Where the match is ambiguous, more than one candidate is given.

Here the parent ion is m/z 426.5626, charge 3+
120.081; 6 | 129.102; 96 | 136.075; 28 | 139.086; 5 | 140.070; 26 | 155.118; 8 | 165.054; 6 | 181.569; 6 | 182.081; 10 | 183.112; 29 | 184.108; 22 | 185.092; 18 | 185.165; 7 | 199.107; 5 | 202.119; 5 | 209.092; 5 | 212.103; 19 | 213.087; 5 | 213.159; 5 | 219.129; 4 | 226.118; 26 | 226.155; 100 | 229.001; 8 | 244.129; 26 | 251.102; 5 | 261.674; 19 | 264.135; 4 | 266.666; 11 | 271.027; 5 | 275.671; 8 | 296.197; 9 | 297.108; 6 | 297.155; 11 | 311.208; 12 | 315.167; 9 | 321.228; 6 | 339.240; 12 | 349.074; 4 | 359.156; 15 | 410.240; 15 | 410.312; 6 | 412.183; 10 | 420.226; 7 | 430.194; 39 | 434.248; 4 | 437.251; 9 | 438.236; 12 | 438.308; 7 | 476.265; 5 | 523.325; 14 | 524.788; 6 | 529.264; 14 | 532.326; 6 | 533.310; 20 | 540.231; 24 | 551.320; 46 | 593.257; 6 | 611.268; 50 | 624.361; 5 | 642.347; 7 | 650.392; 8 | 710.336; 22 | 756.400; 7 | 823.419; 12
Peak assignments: 182.081 y1, 297.108 y2, 540.231 y4, 611.268 y5, 710.336 y6, 823.419 y7, 476.265 y8++, 524.788 y9++, 593.257 y5-H2O, 212.103 b2-H2O, 213.087 b2-NH3, 437.251 b4-H2O, 438.236 b4-NH3, 219.129 b4-H2O++, 551.320 b5-NH3, 275.671 b5-H2O++, 650.392 b6-NH3, 202.119 a2, 315.167 int. ADK, 339.240 int. PKI, 359.156 int. DKD, 430.194 int. ADKD, 438.308 int. PKIV, 136.075 Y immonium
Likeliest peptide: QTPKIVADKDY
Match confidence: 99%
Could also be: none close
Mods: none
Formula: C57H92N14O19
Calculated mass: 1276.6663 Da
Error: -0.3 ppm
Intensity explained: 38%
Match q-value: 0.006
Species: Homo sapiens
Precursor neutral mass: 1276.666 Da
Residues whose order the peaks leave open: Q1-T2, D8-K9

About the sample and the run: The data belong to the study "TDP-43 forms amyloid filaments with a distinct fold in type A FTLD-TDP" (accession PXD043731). Source organism: Homo sapiens. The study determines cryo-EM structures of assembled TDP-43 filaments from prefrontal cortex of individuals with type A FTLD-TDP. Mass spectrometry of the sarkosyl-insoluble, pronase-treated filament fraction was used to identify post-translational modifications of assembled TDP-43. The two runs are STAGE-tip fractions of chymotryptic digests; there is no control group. The proteins underwent chymotrypsin digestion. The peptide ions were fragmented by HCD; the mass spectrometer was Orbitrap Eclipse.